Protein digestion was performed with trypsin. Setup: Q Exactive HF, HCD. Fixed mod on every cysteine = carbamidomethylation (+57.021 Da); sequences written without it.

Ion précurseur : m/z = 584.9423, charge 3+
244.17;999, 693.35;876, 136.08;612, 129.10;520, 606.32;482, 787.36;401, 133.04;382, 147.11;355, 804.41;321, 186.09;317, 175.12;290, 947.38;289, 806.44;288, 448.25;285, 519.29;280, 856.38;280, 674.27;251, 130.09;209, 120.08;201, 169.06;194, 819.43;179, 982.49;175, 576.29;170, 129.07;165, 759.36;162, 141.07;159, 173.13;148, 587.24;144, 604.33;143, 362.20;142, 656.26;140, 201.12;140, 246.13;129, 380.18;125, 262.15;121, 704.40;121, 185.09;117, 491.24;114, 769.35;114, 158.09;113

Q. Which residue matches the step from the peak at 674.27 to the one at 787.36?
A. The observed gap, 113.09, agrees with the residue mass of leucine or isoleucine (L/I), 113.08.

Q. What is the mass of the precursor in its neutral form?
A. 1751.805 Da, from (m/z − 1.00728) × 3.

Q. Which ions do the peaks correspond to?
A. y1 +R (175.12); y2 +S (262.15); y4 +SV (448.25); y5 +A (519.29); y6 +S (606.32); y7 +S (693.35); y8 +L (806.44); b5 (587.24); b6 +S (674.27); b7 +L (787.36); b8 +C (947.38); y1-NH3 (158.09); b2-H2O (169.06); b6-H2O (656.26); b7-H2O (769.35); a7 (759.36); internal-SL-CO (173.13); internal-SL (201.12); immonium C(cam) (133.04)

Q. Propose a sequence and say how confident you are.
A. EGREDSLCLSSASVSR
Estimated confidence: very high, 99%
Lower-ranked matches: none

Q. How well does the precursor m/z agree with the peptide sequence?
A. The deviation from the calculated m/z of 584.9442 is -3.3 ppm.

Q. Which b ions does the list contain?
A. b5, b6, b7 and b8.